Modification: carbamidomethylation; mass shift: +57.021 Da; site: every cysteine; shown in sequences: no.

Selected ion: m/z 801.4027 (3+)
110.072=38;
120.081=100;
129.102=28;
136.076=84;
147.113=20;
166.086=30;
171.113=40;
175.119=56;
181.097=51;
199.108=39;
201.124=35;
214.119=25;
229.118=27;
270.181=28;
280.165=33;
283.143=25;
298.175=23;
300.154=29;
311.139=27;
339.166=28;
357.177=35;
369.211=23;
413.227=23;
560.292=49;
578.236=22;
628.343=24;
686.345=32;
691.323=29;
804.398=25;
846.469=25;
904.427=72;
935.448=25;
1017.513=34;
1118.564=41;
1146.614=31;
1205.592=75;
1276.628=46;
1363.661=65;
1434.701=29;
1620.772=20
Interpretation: ASPTVAAALDAASASTLTQDFHTR (prob. 99%)
Mods: none | Formula: C102H164N30O37 | Theoretical neutral mass: 2401.1874 Da | Cleavages seen: 12 of 23 | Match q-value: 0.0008 | Neutral mass: 2401.186 Da | Residues the ladder does not order: A1-T4, V5-L9, D10-A11, T18-D20, H22-T23
Annotated peaks: imm F at 120.081; y10 at 1205.592; y7 at 904.427; y12 at 1363.661; y1 at 175.119; int PT-H2O at 181.097; y4 at 560.292; y11 at 1276.628; y9 at 1118.564; int VA at 171.113; int PT at 199.108; imm H at 110.072; int TV at 201.124; b4 at 357.177; y8 at 1017.513; int PTV-H2O at 280.165; int ALD at 300.154; y13 at 1434.701; b4-H2O at 339.166; int LD at 229.118; int AAA at 214.119; y3 at 413.227; int PTVA at 369.211; int PTV at 298.175; y15 at 1620.772

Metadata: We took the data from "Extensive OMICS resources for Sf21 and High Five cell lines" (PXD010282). The study covers Spodoptera frugiperda and Trichoplusia ni. Sample details: strain: Sf21; material: cells; extract: tryptic peptides, high pH reversed-phase prefractionated; method: MaxQuant Andromeda peak list, HCD FTMS. The enzyme used for digestion was trypsin. Where isotope peaks gave a fragment's charge, it was converted to its singly charged m/z.